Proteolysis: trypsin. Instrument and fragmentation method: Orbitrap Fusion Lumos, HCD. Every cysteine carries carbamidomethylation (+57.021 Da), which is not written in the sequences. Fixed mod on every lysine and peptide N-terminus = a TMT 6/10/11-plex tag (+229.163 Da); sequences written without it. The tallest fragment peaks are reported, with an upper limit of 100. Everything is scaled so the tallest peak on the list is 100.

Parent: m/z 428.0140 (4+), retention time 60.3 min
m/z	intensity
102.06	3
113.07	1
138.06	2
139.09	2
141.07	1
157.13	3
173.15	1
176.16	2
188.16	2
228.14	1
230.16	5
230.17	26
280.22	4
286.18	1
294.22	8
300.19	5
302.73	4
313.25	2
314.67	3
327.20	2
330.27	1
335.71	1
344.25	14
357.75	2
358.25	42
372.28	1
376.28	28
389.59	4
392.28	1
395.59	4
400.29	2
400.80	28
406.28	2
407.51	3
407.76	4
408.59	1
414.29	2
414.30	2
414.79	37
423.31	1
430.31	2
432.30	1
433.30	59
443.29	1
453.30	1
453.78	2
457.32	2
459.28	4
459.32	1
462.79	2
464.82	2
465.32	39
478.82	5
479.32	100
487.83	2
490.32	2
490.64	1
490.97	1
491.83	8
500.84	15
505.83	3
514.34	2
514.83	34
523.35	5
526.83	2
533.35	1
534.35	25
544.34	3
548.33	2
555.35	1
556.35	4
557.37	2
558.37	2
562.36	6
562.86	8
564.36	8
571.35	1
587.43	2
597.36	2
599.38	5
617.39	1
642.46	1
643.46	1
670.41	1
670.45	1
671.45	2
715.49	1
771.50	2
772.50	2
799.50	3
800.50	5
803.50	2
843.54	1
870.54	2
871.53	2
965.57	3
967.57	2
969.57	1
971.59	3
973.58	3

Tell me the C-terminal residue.
K = lysine.

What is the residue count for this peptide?
A total of 9 residues.

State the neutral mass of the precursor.
1708.027 Da. Working: subtract the proton mass 1.00728 from the m/z, then multiply by 4.

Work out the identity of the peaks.
102.06 [Imm-E]; 230.17 [whole tag]; 294.22 [b1²⁺]; 358.25 [b2²⁺]; 376.28 [y1]; 406.28 [b3-NH3²⁺]; 414.79 [b3²⁺]; 433.30 [y2]; 479.32 [b4²⁺]; 505.83 [b5-H2O²⁺]; 514.83 [b5²⁺]; 534.35 [y3]; 587.43 [b1]; 617.39 [y4-CH4SO]; 715.49 [b2]

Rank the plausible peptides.
KQLEAM(+15.99)TGK
Match probability: 99%

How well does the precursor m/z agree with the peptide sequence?
The mass error is +6.3 ppm, as the calculated m/z is 428.0113.

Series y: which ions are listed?
y1, y2 and y3.

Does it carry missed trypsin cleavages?
1, after K1.